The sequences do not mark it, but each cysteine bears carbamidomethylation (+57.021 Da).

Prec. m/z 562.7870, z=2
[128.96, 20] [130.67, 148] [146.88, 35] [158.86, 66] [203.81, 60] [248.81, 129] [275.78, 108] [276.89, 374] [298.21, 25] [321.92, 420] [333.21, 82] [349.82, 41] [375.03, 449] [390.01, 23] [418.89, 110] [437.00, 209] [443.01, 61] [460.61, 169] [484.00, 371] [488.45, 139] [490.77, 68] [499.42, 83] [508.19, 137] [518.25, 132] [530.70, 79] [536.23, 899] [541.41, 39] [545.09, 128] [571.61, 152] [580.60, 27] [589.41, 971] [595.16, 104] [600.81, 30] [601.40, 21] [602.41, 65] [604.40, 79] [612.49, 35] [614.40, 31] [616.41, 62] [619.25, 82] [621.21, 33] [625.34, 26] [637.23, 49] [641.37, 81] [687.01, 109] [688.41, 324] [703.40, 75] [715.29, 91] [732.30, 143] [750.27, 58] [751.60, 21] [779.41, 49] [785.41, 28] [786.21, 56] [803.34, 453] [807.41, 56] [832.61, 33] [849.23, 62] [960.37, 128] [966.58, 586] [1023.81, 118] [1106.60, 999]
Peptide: TGYDVTIVEK
Confidence: 0.99
Share of listed intensity explained: 59%; Cleavages seen: 8 of 9; Source protein: QmoB: predicted quinone interacting membrane bound oxidoreductase, subunit B (qmoB, K0NFV0); Position in protein: 170-179; Species: Desulfobacula toluolica; Neutral mass: 1123.559 Da; Order not fixed by the main ion series: E9-K10
Labelled peaks: 375.03 (y3+), 488.45 (y4+), 589.41 (y5+), 688.41 (y6+), 803.34 (y7+), 966.58 (y8+), 484.00 (y8++), 1023.81 (y9+), 321.92 (b3+), 437.00 (b4+), 536.23 (b5+), 637.23 (b6+), 750.27 (b7+), 849.23 (b8+), 128.96 (y1-H2O+), 785.41 (y7-H2O+), 518.25 (b5-H2O+), 619.25 (b6-H2O+), 732.30 (b7-H2O+), 960.37 (b9-H2O+), 508.19 (a5+)

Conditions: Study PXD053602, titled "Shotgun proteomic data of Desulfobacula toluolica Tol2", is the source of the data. Species sampled: Desulfobacula toluolica Tol2. Recorded for this sample: strain: Tol2; material: cells. Enzyme: trypsin. The peptides were measured on Bruker Daltonics amaZon series. Fragment masses are of low resolution, good to about 0.5 m/z.